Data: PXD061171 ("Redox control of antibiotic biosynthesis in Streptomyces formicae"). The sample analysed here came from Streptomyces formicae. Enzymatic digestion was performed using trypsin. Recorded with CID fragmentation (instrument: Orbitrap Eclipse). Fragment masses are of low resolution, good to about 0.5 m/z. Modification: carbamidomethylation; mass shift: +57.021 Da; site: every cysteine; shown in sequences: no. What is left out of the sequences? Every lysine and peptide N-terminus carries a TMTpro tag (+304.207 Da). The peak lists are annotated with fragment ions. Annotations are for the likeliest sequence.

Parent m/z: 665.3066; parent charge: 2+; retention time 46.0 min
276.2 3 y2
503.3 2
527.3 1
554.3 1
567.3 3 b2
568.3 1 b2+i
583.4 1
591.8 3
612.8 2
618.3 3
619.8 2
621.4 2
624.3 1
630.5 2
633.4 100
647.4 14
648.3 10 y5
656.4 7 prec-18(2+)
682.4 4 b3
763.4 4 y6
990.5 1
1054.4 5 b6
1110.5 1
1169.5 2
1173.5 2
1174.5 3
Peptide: M(ox)DDGWETR
ID confidence: 90%
Competing matches: none in contention
Mods: oxidation on M1 | Theoretical neutral mass: 1328.5992 Da | Mass error: -0.4 ppm | Source protein: Probable allantoicase (alc, A0A291QJ86) | Location: 250-257 | Observed mass: 1328.599 Da